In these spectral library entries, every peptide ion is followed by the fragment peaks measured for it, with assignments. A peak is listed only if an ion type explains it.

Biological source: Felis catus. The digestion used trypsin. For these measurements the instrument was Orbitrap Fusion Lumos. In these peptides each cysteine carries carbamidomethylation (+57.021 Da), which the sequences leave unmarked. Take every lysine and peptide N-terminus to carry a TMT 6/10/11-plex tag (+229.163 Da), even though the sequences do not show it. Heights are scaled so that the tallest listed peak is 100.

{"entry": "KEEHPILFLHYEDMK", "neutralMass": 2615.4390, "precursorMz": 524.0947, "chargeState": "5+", "MZ": [110.070, 120.080, 136.075, 183.148, 211.143, 230.169, 251.149, 261.159, 265.117, 293.112, 324.227, 328.194, 358.737, 376.274, 398.216, 398.240, 423.259, 435.935, 471.294, 484.957, 491.788, 507.315, 511.300, 526.256, 540.315, 545.197, 545.630, 568.337, 582.798, 596.856, 622.341, 653.398, 656.333, 704.051, 712.873, 726.932, 733.372, 751.383, 769.414, 783.473, 817.943, 845.510, 914.445, 1051.508, 1164.593], "rel_int": [45, 4, 22, 21, 6, 13, 3, 4, 5, 3, 4, 7, 11, 25, 3, 7, 44, 18, 3, 9, 100, 31, 3, 18, 5, 3, 8, 5, 6, 12, 31, 22, 9, 3, 23, 26, 4, 33, 11, 10, 6, 8, 31, 8, 3], "assignment": ["Imm-H", "Imm-F", "Imm-Y", "int. PI-28", "int. PI", "intact tag", "int. LH", "int. LF", "int. YE-28", "int. YE", "int. PIL", "b4^3", "b2^2", "y1", "int. FLH", "b6^3", "b3^2", "b7^3", "int. PILF", "b8^3", "b4^2", "y2", "int. LFLH", "y6^2", "b5^2", "int. HYED", "y11^3", "b10^3", "y7^2", "b6^2", "y3", "b7^2", "y8^2", "b13^3", "y9^2", "b8^2", "y4-18", "y4", "y10^2", "b9^2", "y11^2", "b3", "y5", "y6", "y7"]}
Confidence: 99%

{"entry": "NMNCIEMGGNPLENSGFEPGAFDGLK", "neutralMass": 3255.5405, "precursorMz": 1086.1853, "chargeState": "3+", "MZ": [120.080, 155.081, 183.149, 211.144, 230.170, 340.185, 376.275, 489.360, 517.296, 546.380, 589.289, 661.408, 721.333, 749.325, 808.474, 834.410, 862.408, 936.529, 973.436, 974.420, 991.452, 1033.585, 1122.490, 1179.516, 1236.532, 1350.577], "rel_int": [13, 9, 19, 17, 34, 11, 52, 11, 26, 63, 10, 26, 12, 27, 13, 9, 30, 12, 9, 8, 50, 100, 21, 10, 17, 40], "assignment": ["Imm-F", "int. PG", "int. PL-28", "int. PL", "intact tag", "int. PLE", "y1", "y2", "y8^2", "y3", "b3", "y4", "a4", "b4", "y5", "a5", "b5", "y7", "b6-18", "b6-17", "b6", "y8", "b7", "b8", "b9", "b10"]}
Confidence: 99%

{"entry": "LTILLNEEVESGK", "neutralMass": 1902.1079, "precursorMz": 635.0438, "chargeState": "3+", "MZ": [102.054, 201.122, 216.098, 226.081, 228.133, 229.117, 230.169, 241.081, 244.092, 259.092, 315.259, 343.253, 355.124, 357.176, 365.718, 373.134, 376.274, 433.296, 444.300, 502.315, 520.327, 529.389, 539.374, 557.384, 631.359, 642.472, 649.369, 670.468, 748.437, 755.556, 783.551, 859.466, 877.478, 897.593, 988.514, 998.642, 1026.635, 1138.646, 1155.677], "rel_int": [13, 5, 3, 8, 10, 8, 28, 4, 14, 6, 2, 10, 3, 4, 2, 8, 23, 41, 14, 3, 72, 6, 4, 44, 11, 4, 63, 100, 25, 3, 56, 3, 4, 27, 3, 4, 14, 5, 22], "assignment": ["Imm-E", "int. EV-28", "int. NE-28", "int. NE-18", "int. LN", "int. EV", "intact tag", "int. EE-18", "int. NE", "int. EE", "a1", "b1", "int. NEE-18", "int. LNE", "y5-18^2", "int. NEE", "y1", "y2", "b2", "y3-18", "y3", "a3", "b3-18", "b3", "y4-18", "a4", "y4", "b4", "y5", "a5", "b5", "y6-18", "y6", "b6", "y7-18", "a7", "b7", "b8-17", "b8"]}
Confidence: 99%

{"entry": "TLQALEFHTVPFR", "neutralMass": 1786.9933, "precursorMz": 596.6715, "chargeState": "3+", "MZ": [101.070, 102.054, 110.071, 120.080, 175.118, 185.127, 217.133, 221.103, 230.169, 239.113, 245.127, 257.138, 285.133, 305.159, 331.217, 369.705, 378.710, 402.212, 414.178, 419.239, 443.238, 444.301, 452.243, 518.307, 572.359, 585.326, 590.666, 601.344, 615.400, 619.354, 626.846, 635.853, 643.396, 676.380, 728.483, 738.401, 756.411, 756.481, 857.527, 885.521, 903.481, 1004.596, 1014.509, 1032.588, 1145.606, 1216.643], "rel_int": [5, 16, 85, 100, 19, 4, 5, 4, 25, 9, 4, 4, 12, 4, 8, 23, 20, 20, 4, 34, 9, 21, 4, 27, 52, 5, 17, 5, 8, 91, 19, 10, 89, 7, 6, 8, 41, 36, 10, 91, 28, 7, 7, 30, 7, 5], "assignment": ["Imm-Q", "Imm-E", "Imm-H", "Imm-F", "y1", "int. AL", "int. PF-28", "int. HT-18", "intact tag", "int. HT", "int. PF", "int. FH-28", "int. FH", "y2-17", "b1", "y6-18^2", "y6^2", "y3-17", "int. EFH", "y3", "y7-18^2", "b2", "y7^2", "y4", "b3", "b8^2", "p-18^3", "y5-18", "a4", "y5", "b9-18^2", "b9^2", "b4", "b10-18^2", "a5", "y6-18", "y6", "b5", "a6", "b6", "y7", "a7", "y8-18", "b7", "y9", "y10"]}
Confidence: 99%

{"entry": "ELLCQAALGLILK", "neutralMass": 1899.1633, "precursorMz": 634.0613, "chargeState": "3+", "MZ": [101.070, 133.042, 171.112, 185.128, 200.102, 230.169, 242.149, 271.139, 284.196, 289.095, 313.186, 359.211, 360.132, 376.275, 472.295, 489.358, 557.383, 585.379, 602.442, 715.525, 717.412, 745.409, 772.547, 845.476, 873.467, 885.631, 944.504, 956.666, 987.551, 998.517, 1015.540, 1128.626, 1185.646, 1298.729], "rel_int": [6, 14, 3, 3, 4, 14, 3, 3, 6, 15, 3, 8, 2, 65, 19, 100, 2, 62, 50, 14, 3, 26, 52, 4, 31, 16, 26, 5, 4, 2, 52, 6, 22, 3], "assignment": ["Imm-Q", "Imm-C(cam)", "int. LG", "int. AL", "int. QA", "intact tag", "int. ALG", "int. QAA", "int. LGL", "int. CQ", "int. AALG", "b1", "int. CQA", "y1", "b2", "y2", "a3", "b3", "y3", "y4", "a4", "b4", "y5", "a5", "b5", "y6", "b6", "y7", "a7", "b7-17", "b7", "b8", "b9", "b10"]}
Confidence: 99%